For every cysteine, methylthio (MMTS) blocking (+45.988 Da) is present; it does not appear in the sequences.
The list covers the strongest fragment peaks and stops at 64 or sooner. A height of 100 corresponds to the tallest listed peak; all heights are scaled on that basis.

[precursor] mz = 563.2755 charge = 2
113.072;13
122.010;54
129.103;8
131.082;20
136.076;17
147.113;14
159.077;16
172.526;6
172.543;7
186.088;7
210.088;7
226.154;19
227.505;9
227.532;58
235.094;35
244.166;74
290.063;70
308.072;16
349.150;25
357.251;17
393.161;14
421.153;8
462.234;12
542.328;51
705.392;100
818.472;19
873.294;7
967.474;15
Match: ASCLYGQLPK
ID confidence: very high
Runners-up: none close
Chemical formula: C49H80N12O14S2
Monoisotopic mass: 1124.5358 Da
Bonds covered: 7 of 9
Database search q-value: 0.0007
From protein: Glutathione S-transferase P (GSTP1, P09211)
Taxon: Homo sapiens
Observed mass: 1124.536 Da
Order taken from the database: A1-S2, G6-Q7
Peak assignments: y6 705.392, y2 244.166, b3-18 290.063, y5 542.328, int(YGQ) 349.150, a2 131.082, y7 818.472, y2-18 226.154, y3 357.251, immonium Y 136.076, b2 159.077, b3 308.072, y8 967.474, a4 393.161, y1 147.113, int(LYGQ) 462.234, b4 421.153, y1-18 129.103, int(GQ) 186.088

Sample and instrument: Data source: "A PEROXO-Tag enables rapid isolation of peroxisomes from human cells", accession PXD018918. Sample: Homo sapiens. The sample: strain: HEK293T; material: whole-cell lysate; extract: none (whole-cell digest); pool: Control-PEROXO and HA-PEROXO cells combined, high pH fractionated. Digestion enzyme: trypsin. Instrument | Q Exactive HF-X.